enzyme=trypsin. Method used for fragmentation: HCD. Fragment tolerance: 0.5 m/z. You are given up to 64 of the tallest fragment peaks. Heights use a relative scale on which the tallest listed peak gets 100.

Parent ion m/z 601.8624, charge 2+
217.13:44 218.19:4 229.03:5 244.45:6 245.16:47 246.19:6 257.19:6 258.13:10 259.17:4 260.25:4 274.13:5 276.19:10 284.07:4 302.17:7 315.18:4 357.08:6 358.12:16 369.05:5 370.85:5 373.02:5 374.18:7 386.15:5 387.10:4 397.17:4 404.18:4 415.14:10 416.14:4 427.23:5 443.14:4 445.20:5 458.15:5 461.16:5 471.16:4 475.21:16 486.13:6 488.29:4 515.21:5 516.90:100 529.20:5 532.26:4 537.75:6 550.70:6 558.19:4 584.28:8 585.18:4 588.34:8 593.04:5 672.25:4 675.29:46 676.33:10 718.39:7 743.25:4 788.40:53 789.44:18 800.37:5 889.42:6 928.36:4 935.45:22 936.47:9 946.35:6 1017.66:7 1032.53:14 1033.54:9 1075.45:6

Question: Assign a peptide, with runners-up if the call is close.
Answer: GIPFISITNLK (confident)

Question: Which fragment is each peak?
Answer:
* 260.25 = y2
* 374.18 = y3
* 397.17 = b4-18
* 415.14 = b4
* 416.14 = b4 13C
* 458.15 = y4-17
* 475.21 = y4
* 516.90 = y9^2
* 588.34 = y5
* 675.29 = y6
* 676.33 = y6 13C
* 788.40 = y7
* 789.44 = y7 13C
* 935.45 = y8
* 936.47 = y8 13C
* 1032.53 = y9
* 1033.54 = y9 13C

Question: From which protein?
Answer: HTH-type transcriptional regulator GlvR (glvR, P54717), residues 188 to 198.